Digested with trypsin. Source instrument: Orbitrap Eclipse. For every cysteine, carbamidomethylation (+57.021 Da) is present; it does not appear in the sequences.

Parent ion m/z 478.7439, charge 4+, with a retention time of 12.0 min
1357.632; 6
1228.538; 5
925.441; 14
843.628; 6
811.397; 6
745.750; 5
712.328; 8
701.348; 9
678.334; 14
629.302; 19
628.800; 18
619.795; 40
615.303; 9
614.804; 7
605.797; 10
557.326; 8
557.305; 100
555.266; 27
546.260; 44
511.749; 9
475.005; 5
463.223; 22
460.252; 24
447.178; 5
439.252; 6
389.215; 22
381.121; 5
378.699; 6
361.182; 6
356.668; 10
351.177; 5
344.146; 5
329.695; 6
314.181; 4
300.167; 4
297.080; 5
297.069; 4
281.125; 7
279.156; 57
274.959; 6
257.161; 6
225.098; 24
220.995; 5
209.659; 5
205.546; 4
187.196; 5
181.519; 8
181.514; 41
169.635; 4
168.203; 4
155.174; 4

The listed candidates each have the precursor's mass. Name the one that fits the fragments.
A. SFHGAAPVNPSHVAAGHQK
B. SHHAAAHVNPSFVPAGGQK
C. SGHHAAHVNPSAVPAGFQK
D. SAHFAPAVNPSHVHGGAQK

B, i.e. SHHAAAHVNPSFVPAGGQK. b and y ions matched: 0 for A, 14 for B, 1 for C and 1 for D.

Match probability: 0.99
Interpreted peaks: b2 at 225.098 | y2-H2O at 257.161 | y6++ at 279.156 | y3-H2O at 314.181 | b3-H2O at 344.146 | int(HVN) at 351.177 | b7++ at 356.668 | y4 at 389.215 | y5 at 460.252 | b9++ at 463.223 | b10++ at 511.749 | b11-H2O++ at 546.260 | b11++ at 555.266 | y6 at 557.305 | b12-H2O++ at 619.795 | b12++ at 628.800 | b12++ isotope at 629.302 | b13++ at 678.334 | b7 at 712.328 | b8 at 811.397 | b9 at 925.441